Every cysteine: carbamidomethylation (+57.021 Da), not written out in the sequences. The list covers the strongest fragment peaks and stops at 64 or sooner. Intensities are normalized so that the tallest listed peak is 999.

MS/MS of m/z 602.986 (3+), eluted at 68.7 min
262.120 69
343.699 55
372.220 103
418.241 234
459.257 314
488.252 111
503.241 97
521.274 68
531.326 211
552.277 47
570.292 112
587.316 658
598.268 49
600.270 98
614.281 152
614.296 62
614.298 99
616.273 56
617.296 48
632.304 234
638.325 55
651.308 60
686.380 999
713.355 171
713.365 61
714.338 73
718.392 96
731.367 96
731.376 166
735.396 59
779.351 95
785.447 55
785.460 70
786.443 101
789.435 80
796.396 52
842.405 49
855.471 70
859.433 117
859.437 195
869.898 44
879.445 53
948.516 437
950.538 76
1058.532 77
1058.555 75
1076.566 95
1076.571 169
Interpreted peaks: y4 372.220, y5 +S 459.257, y6 +Q 587.316, y7 +V 686.380, y7++ 343.699, y8 +V 785.447, y9 +Y 948.516, y10 +Q 1076.571, b5 632.304, b6 +V 731.376, b7 +Q 859.433, y6-NH3 570.292, y10-H2O 1058.555, b5-H2O 614.296, b6-H2O 713.365, b6-NH3 714.338, b7-NH3 842.405, internal FN 262.120
Rank 1: EIFNQVQYVVQSGPAK
Est. probability: 99%
Theoretical neutral mass: 1805.9312 Da; Intensity explained: 57%; Bonds covered: 8 of 15; Precursor neutral mass: 1805.936 Da

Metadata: Protease: trypsin. MS used: timsTOF HT.